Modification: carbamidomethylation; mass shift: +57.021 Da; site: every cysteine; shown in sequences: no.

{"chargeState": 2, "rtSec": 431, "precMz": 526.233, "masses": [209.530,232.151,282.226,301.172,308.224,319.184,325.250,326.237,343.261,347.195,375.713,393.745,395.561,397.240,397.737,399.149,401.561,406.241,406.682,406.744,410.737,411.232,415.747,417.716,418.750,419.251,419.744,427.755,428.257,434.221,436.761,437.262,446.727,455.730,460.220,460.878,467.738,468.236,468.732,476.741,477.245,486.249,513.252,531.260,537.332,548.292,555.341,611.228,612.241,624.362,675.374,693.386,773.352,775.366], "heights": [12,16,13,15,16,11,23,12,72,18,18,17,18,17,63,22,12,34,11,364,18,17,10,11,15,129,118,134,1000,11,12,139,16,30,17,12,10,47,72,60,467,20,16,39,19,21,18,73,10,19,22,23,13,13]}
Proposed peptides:
1) S(ph)R(+6)S(ph)PDR(+6)R(+6), 95%
Modifications: phosphorylation on S1, a heavy SILAC label on R2, phosphorylation on S3, a heavy SILAC label on R6 and a heavy SILAC label on R7
Molecular formula: C15[13C]18H62N16O18P2
Calculated mass: 1050.4507 Da
Protein's organism: Homo sapiens
Observed mass: 1050.451 Da
Residues the ladder does not order: S1-S3, P4-D5
Fragment matches: 343.26 y2+, 555.34 y4+, 325.25 y2-H2O+, 326.24 y2-NH3+, 537.33 y4-H2O+, 624.36 y5-H3PO4+, 393.75 y6-H3PO4++, 434.22 y6-NH3++, 232.15 b2-H3PO4+, 399.15 b3-H3PO4+, 611.23 b5-H3PO4+, 773.35 b6-H3PO4+, 477.25 p-H3PO4++

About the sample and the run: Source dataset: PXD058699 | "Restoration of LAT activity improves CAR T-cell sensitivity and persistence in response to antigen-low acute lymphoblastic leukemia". Sample organism: Homo sapiens. Conditions of this sample: strain: Jurkat (CD22BBz CAR clone) co-incubated with NALM6; material: cells; time: 15 min co-incubation; extract: phosphopeptides (TiO2 and Fe-NTA enrichment); fraction: high pH fraction 11. Enzyme used for proteolysis: trypsin. For these measurements the instrument was Q Exactive HF-X and fragmentation was done by HCD.